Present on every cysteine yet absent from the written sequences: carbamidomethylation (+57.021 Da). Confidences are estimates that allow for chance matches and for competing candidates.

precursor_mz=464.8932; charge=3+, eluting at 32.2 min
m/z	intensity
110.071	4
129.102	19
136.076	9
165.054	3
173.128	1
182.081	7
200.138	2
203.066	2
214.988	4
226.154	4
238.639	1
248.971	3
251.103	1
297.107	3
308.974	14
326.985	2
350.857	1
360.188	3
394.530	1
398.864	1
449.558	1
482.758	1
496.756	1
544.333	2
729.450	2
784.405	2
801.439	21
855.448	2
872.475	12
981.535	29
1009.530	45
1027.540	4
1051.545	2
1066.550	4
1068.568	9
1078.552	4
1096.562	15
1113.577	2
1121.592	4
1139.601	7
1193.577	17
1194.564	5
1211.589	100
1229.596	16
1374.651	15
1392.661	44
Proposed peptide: YRRLPDAHSDY 0.99
Theoretical neutral mass: 1391.6582 Da
Intensity explained: 77%
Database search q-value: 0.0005
From protein: RNA-binding protein 14 (RBM14, Q96PK6)
Protein positions: 635-645
Taxon: Homo sapiens
Identified fragments: 110.071 imm. H | 136.076 imm. Y | 182.081 y1 | 203.066 internal SD | 238.639 b3^2 | 297.107 y2 | 496.756 b8-NH3^2 | 784.405 b6-NH3 | 801.439 b6 | 855.448 b7-NH3 | 872.475 b7 | 981.535 a8 | 1009.530 b8 | 1068.568 a9 | 1078.552 b9-H2O | 1096.562 b9 | 1193.577 b10-H2O | 1194.564 b10-NH3 | 1211.589 b10 | 1229.596 y10 | 1392.661 prec

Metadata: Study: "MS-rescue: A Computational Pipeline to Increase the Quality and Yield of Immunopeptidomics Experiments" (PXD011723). The sample originates from Homo sapiens. Immunopeptidomics of the Jurkat T-cell leukemia line, in which HLA class I peptides were isolated after cell lysis with different detergents at concentrations above or below their critical micelle concentration. The data serve to test a computational pipeline that refines peptide-spectrum assignment using the HLA allele binding specificities of the cell line. Detergent lysis, W6/32 anti-HLA class I immunoprecipitation, acid elution, reversed-phase prefractionation pooled into two fractions (odd/even), nano-UPLC-MS/MS on Orbitrap Fusion Lumos, unspecific cleavage, label-free. Sample conditions: strain: Jurkat; material: cells; health: T-cell acute lymphoblastic leukemia; treatment: lysis with Triton X-100; dose: 0.113% (w/v); detergent concentration: high relative to critical micelle concentration; extract: HLA class I immunoprecipitation (W6/32); fraction: pooled odd fractions. These peptides were analyzed without prior protease digestion. Run on Orbitrap Fusion Lumos.